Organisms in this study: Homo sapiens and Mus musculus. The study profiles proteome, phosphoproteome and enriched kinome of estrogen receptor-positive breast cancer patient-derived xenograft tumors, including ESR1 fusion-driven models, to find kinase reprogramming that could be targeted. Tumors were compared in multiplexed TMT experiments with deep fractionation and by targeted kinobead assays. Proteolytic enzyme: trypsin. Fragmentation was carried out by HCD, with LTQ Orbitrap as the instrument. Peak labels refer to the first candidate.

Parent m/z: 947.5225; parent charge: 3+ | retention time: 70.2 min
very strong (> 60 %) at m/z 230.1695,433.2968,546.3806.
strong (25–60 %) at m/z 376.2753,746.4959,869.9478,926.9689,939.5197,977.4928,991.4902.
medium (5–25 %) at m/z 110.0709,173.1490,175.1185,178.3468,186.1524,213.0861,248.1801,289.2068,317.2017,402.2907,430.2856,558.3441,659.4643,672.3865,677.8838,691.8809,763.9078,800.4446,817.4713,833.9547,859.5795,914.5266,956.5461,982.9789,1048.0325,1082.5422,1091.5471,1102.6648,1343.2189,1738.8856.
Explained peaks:
213.0861 int. PD
230.1695 whole tag
289.2068 a1
317.2017 b1
376.2753 y1
402.2907 a2
430.2856 b2
433.2968 y2
546.3806 y3
558.3441 b3
659.4643 y4
672.3865 b4
691.8809 b10^2
746.4959 y5
763.9078 b12^2
800.4446 b5
859.5795 y6
869.9478 b14^2
926.9689 b15^2
939.5197 b6-NH3
956.5461 b6
982.9789 b16-NH3^2
991.4902 b16^2
1048.0325 b17^2
1082.5422 b18-H2O^2
1091.5471 b18^2
1102.6648 y8
1738.8856 b14
Assignment: (tmt)-SLQNQRPLSESGPDNELSILGK(tmt) (confident)
Modifications: a TMT 6/10/11-plex tag on the N-terminus and a TMT 6/10/11-plex tag on K22 | Formula: C116[13C]8H208N32[15N]2O41 | Monoisotopic mass: 2839.5445 Da | Mass error: +0.4 ppm | Protein: E3 ubiquitin-protein ligase RNF135 (RNF135, Q8IUD6) | Protein positions: 151-172 | Taxon: Homo sapiens | Precursor neutral mass: 2839.546 Da